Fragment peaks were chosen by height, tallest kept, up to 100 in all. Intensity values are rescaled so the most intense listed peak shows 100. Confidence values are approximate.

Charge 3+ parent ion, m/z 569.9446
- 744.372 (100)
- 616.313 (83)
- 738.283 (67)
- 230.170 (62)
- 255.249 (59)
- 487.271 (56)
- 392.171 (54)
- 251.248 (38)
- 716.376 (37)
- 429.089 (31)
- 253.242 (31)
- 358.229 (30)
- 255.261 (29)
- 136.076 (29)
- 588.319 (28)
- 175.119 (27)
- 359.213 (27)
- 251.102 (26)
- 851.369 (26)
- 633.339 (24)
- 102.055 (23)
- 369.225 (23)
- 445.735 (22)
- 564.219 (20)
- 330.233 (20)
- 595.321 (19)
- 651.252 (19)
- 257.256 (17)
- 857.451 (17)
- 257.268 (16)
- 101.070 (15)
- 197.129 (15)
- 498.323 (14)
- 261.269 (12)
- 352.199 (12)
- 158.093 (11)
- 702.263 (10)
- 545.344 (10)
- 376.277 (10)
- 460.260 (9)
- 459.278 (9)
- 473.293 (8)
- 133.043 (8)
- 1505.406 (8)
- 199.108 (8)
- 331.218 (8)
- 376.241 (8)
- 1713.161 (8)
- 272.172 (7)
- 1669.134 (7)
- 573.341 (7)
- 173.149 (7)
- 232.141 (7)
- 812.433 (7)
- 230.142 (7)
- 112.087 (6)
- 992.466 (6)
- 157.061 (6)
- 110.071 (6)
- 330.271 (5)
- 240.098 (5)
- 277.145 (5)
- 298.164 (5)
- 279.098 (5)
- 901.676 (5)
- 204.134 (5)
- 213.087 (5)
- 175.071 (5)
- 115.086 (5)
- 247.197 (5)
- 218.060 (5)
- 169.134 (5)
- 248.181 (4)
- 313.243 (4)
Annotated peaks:
  101.070 immonium Q
  102.055 immonium E
  112.087 immonium R-NH3
  133.043 immonium C(cam)
  157.061 internal-SS-H2O
  158.093 y1-NH3+
  175.071 internal-SS
  175.119 y1+
  218.060 internal-C(cam)G
  230.170 whole tag
  232.141 y2+
  331.218 a1+
  359.213 b1+
  392.171 y3+
  459.278 a2+
  487.271 b2+
  564.219 y5+
  588.319 a3+
  616.313 b3+
  651.252 y6+
  716.376 a4+
  738.283 y7+
  744.372 b4+
  851.369 y8+
  857.451 b5+
Putative peptide: (tmt)-EQEQILSSGDC(cam)GR
How sure: 0.99
Modified residues: a TMT 6/10/11-plex tag on the N-terminus and carbamidomethylation on C11 | Explained intensity: 52% | Backbone bonds with an ion: 11 of 12 | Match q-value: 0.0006 | Species: Cyprinodon variegatus | Stretches of unproven order: G9-D10

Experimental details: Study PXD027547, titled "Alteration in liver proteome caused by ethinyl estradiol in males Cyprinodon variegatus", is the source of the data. Sample: Cyprinodon variegatus. Proteolysis was carried out with trypsin. MS instrument: LTQ Orbitrap Elite.